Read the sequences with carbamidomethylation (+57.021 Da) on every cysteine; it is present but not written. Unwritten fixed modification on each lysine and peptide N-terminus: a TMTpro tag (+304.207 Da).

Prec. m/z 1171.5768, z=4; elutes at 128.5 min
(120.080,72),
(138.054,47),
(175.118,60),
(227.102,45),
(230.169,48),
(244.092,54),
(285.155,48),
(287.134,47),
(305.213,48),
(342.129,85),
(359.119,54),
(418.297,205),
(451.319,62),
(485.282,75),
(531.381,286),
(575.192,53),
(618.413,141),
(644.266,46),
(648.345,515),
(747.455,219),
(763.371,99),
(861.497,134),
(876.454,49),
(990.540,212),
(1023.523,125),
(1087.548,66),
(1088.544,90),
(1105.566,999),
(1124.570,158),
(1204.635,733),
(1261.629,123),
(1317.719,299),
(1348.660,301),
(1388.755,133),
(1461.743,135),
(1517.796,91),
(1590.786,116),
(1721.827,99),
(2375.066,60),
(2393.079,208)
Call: LLSENEDVLAEFATGQVAVPEDGSWMEISHTFIDYGPGVR
Probability: 99%
Modified residues: only the fixed ones; Elemental formula: C203[13C]7H317N49[15N]2O68S; Monoisotopic mass: 4682.2811 Da; Source protein: F-box only protein 2 (Fbxo2, Q80UW2); Neutral mass: 4682.278 Da; Order not shown by the fragments: F12-V19, P20-W25, G36-V39
Ions assigned:
(120.080,72) "immonium F",
(138.054,47) "none",
(175.118,60) "y1",
(227.102,45) "int PE",
(230.169,48) "none",
(244.092,54) "int EN",
(285.155,48) "int GQV",
(287.134,47) "int TGQ",
(305.213,48) "whole tag",
(342.129,85) "int PED",
(359.119,54) "int NED",
(418.297,205) "b1",
(451.319,62) "none",
(485.282,75) "y5",
(531.381,286) "b2",
(575.192,53) "none",
(618.413,141) "b3",
(644.266,46) "none",
(648.345,515) "y6",
(747.455,219) "b4",
(763.371,99) "y7",
(861.497,134) "b5",
(876.454,49) "y8",
(990.540,212) "b6",
(1023.523,125) "y9",
(1087.548,66) "b7-H2O",
(1088.544,90) "b7-NH3",
(1105.566,999) "b7",
(1124.570,158) "y10",
(1204.635,733) "b8",
(1261.629,123) "y11",
(1317.719,299) "b9",
(1348.660,301) "y12",
(1388.755,133) "b10",
(1461.743,135) "y13",
(1517.796,91) "b11",
(1590.786,116) "y14",
(1721.827,99) "y15",
(2375.066,60) "y21-H2O",
(2393.079,208) "y21"

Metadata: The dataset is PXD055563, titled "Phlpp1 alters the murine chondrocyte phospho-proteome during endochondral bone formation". The sample derives from Mus musculus. Proteolysis was carried out with trypsin. The mass spectrometer was Orbitrap Fusion Lumos.